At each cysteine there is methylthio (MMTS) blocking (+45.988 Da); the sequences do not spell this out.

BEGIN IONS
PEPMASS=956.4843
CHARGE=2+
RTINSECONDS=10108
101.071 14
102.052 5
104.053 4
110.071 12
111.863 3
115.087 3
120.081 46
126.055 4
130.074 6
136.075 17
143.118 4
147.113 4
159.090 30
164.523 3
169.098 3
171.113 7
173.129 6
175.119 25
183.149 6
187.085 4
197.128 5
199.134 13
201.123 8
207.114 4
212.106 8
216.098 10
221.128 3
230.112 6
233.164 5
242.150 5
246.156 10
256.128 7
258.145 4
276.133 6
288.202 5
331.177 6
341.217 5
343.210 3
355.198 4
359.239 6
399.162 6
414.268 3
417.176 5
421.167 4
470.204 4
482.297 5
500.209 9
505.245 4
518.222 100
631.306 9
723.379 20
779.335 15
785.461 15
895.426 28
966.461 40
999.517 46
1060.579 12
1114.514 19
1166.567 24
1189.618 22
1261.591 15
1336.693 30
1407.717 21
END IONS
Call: AGTFQAFEQFGQQLLAR (90%)
Mods: none
Calculated monoisotopic mass: 1910.9639 Da
Precursor mass error: -5.1 ppm
Intensity explained: 28%
Backbone bonds with an ion: 9 of 16
Taxon: Gallus gallus
Observed mass: 1910.954 Da
Order not fixed by the main ion series: A1-T3, F4-Q5, Q9-F10, G11-L14
Annotation:
ion	m/z
a2	101.071
immonium F	120.081
y1	175.119
b3-H2O	212.106
b3	230.112
y2	246.156
y3	359.239
b5	505.245
y7	785.461
y9	1060.579
y10	1189.618
y11	1336.693
y12	1407.717

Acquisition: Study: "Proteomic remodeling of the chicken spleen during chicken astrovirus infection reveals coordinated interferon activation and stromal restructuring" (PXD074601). The sample was prepared from Gallus gallus. The sample: strain: specific-pathogen-free White Leghorn; material: spleen; time: 4 days post-infection. Proteins were cut into peptides with trypsin. Instrument used: Q Exactive.